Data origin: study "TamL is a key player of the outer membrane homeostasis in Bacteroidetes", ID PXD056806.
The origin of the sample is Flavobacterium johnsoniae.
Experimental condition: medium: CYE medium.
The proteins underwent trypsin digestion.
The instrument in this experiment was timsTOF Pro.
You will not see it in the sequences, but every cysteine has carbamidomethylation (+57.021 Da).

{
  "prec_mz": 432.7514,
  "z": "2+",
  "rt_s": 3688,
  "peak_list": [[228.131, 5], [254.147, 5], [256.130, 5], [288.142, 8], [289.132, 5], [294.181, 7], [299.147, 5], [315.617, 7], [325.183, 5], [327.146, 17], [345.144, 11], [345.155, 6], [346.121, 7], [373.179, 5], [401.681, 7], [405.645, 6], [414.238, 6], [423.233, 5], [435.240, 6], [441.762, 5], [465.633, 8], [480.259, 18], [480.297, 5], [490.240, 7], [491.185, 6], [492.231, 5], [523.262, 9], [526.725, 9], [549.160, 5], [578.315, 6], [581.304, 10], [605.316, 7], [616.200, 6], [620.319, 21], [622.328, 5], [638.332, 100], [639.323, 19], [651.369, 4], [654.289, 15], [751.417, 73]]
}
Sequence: IIGTWFK
Confidence in the match: 99%
Modifications: none
Elemental formula: C44H65N9O9
Precursor mass error: -2.6 ppm
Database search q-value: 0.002
Residues whose order the peaks leave open: F6-K7
Fragment annotation:
m/z 294.181: y_2
m/z 327.146: GTW-H2O internal
m/z 345.155: GTW internal
m/z 480.259: y_3
m/z 581.304: y_4
m/z 620.319: y_5-H2O
m/z 638.332: y_5
m/z 751.417: y_6